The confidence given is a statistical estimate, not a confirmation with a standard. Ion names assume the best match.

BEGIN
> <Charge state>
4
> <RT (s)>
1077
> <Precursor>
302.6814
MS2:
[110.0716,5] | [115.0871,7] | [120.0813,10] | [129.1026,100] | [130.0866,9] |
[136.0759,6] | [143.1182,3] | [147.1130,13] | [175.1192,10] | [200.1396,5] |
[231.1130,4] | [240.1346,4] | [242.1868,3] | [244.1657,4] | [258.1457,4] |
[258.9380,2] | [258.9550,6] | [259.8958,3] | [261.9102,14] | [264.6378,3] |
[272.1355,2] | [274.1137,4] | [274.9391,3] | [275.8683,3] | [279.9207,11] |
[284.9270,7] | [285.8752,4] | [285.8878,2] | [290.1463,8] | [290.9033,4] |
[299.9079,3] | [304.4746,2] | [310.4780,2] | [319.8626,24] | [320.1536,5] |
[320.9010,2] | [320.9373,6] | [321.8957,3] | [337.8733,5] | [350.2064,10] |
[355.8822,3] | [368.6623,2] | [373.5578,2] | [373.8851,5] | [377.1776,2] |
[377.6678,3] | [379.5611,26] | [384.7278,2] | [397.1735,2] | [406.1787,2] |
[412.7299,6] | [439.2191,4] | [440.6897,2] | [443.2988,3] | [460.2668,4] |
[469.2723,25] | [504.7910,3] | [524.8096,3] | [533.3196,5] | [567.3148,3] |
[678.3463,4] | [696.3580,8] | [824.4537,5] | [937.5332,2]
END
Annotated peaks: y1 +K at 147.1130; y3 +YE at 439.2191; y4 +K at 567.3148; y5 +E at 696.3580; y6 +K at 824.4537; y6²⁺ at 412.7299; y7 +L at 937.5332; y7²⁺ at 469.2723; y8²⁺ +K at 533.3196; y8³⁺ at 355.8822; y9³⁺ +A at 379.5611; y1-H2O at 129.1026; y1-NH3 at 130.0866; y2-H2O at 258.1457; y5-H2O at 678.3463; y7-H2O²⁺ at 460.2668; y8-NH3²⁺ at 524.8096; a2 at 115.0871; Imm-Y at 136.0759
Assignment: AAKLKEKYEK
Probability: 99%
Runners-up: nothing close
Molecular formula: C55H94N14O16
Explained intensity: 53%
Bond coverage: 8 of 9
Precursor neutral mass: 1206.696 Da

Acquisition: Species sampled: Homo sapiens. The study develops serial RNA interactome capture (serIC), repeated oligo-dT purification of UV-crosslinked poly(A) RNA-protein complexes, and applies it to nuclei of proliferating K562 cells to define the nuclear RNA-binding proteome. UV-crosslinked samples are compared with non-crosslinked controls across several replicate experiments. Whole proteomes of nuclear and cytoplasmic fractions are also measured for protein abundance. Sample conditions: strain: K562; material: cytoplasmic fraction; extract: total protein; method: nanoLC-MS/MS Q Exactive Plus, data-dependent. The digesting enzyme was trypsin. Fragmentation was done with HCD.